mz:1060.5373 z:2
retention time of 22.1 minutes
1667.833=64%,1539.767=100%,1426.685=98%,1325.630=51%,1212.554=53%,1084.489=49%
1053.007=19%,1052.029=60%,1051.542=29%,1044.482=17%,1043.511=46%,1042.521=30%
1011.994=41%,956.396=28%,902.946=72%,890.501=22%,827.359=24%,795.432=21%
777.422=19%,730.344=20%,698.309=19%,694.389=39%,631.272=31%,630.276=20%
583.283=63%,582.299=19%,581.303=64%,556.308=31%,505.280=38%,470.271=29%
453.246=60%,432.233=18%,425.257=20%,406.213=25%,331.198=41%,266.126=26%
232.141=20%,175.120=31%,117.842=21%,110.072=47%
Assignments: 110.07 (imm H), 175.12 (y1), 266.13 (int. HQ), 453.25 (b4), 581.30 (b5), 583.28 (y5), 694.39 (b6), 698.31 (y6), 777.42 (b7-18), 795.43 (b7), 827.36 (y7), 890.50 (b8-18), 902.95 (y15^2+), 956.40 (y8), 1051.54 (precursor-18^2+), 1052.03 (precursor-17^2+), 1084.49 (y9), 1212.55 (y10), 1325.63 (y11), 1426.69 (y12), 1539.77 (y13), 1667.83 (y14)
Candidate sequences:
1) TTIHQLTLQKEEDTSGYR | very strong
Modifications: none; Formula: C90H146N26O33; Calculated monoisotopic mass: 2119.0546 Da; Explained intensity: 68%; Bond coverage: 12 of 17; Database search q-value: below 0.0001

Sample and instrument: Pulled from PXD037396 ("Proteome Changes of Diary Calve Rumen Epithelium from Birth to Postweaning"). Source organism: Bos taurus. The study follows how the rumen epithelium of dairy calves changes in protein make-up from birth to after weaning. Male Holstein calves were sampled at day 0, 30, 60 and 90 of age, five per age. Their rumen epithelium was profiled by label-free shotgun proteomics. Sample details: strain: Holstein; material: rumen epithelium. Proteins were digested with trypsin. Instrument: Q Exactive HF (fragmentation by HCD).